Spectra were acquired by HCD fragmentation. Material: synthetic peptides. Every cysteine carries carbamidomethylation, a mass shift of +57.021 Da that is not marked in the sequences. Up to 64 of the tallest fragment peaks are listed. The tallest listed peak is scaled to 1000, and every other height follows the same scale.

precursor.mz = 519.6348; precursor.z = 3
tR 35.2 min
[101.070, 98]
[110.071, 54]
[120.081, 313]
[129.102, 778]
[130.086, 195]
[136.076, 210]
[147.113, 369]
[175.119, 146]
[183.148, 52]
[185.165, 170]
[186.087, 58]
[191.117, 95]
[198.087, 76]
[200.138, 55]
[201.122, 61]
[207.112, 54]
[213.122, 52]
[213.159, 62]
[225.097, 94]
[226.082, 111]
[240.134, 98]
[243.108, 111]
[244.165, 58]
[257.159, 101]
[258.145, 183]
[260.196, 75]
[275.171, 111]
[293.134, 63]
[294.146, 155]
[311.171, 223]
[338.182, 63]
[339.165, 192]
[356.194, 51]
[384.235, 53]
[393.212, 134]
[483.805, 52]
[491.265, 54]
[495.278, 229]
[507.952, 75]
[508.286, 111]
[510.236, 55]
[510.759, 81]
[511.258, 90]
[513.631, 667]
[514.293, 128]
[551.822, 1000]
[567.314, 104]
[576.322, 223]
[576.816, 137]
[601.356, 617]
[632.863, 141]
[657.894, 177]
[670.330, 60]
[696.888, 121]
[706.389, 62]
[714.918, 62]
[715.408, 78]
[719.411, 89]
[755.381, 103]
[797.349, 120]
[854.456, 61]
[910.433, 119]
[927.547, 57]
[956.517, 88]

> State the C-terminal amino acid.
K, lysine.

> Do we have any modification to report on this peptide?
No, none.

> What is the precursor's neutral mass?
Using (m/z − 1.00728) × 3, the mass is 1555.883 Da.

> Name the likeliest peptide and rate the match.
QNIVLNRPFSIQK (prob. 99%)

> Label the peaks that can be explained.
- 147.11: y1 +K
- 275.17: y2 +Q
- 719.41: y6
- 495.28: y8 2+ +NR
- 551.82: y9 2+ +L
- 601.36: y10 2+ +V
- 657.89: y11 2+ +I
- 714.92: y12 2+ +N
- 243.11: b2 +QN
- 356.19: b3 +I
- 129.10: y1-H2O
- 130.09: y1-NH3
- 257.16: y2-H2O
- 258.15: y2-NH3
- 225.10: b2-H2O
- 226.08: b2-NH3
- 338.18: b3-H2O
- 339.17: b3-NH3
- 576.32: b10-H2O 2+
- 576.82: b10-NH3 2+
- 632.86: b11-H2O 2+
- 696.89: b12-H2O 2+
- 101.07: a1
- 513.63: precursor-H2O 3+
- 185.17: int. IV-CO
- 201.12: int. SI
- 213.16: int. IV
- 384.24: int. LNR
- 120.08: imm. F